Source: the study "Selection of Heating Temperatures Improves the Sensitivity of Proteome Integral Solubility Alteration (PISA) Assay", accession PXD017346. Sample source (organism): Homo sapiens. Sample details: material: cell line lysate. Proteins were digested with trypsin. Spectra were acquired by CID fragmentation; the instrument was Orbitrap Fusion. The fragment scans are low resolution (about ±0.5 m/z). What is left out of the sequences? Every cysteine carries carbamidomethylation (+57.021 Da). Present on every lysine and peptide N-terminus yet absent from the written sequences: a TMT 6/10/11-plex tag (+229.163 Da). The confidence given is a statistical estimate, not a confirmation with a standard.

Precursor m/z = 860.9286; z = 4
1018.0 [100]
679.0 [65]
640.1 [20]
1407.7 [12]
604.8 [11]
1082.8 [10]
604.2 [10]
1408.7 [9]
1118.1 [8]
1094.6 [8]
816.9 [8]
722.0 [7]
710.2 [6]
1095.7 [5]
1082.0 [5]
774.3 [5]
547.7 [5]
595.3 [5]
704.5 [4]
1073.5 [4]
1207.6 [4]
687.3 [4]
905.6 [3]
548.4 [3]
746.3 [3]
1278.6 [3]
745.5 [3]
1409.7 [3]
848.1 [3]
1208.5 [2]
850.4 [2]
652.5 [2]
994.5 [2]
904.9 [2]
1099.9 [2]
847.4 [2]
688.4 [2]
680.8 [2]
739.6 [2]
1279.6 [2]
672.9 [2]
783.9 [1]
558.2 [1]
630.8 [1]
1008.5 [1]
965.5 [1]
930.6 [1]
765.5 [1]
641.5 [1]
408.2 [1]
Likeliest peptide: DAAAEYDELAEPQDFQDDPDIIAFRK
Confidence: near certain, 99%
Lower-ranked matches: nothing close
Formula: C147[13C]8H232N34[15N]2O52
Error: +0.8 ppm
Matched intensity: 49%
Backbone bonds with an ion: 10 of 25
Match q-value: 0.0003
Organism: Homo sapiens
Precursor neutral mass: 3439.685 Da
Order not fixed by the main ion series: D1-E5, P12-Q13, D14-Q16, D18-K26
Ions assigned:
604.2  y13^3 or b9^2
640.1  b10^2
652.5  y9^2
679.0  y15^3
687.3  b5
688.4  b5 M+1
710.2  y10^2
745.5  y17^3
816.9  b13^2
850.4  b6
965.5  b7
1082.0  y16^2
1094.6  b8
1095.7  b8 M+1
1118.1  y17^2 or b18-H2O^2
1207.6  b9
1208.5  b9 M+1
1278.6  b10
1279.6  b10 M+1
1407.7  b11
1408.7  b11 M+1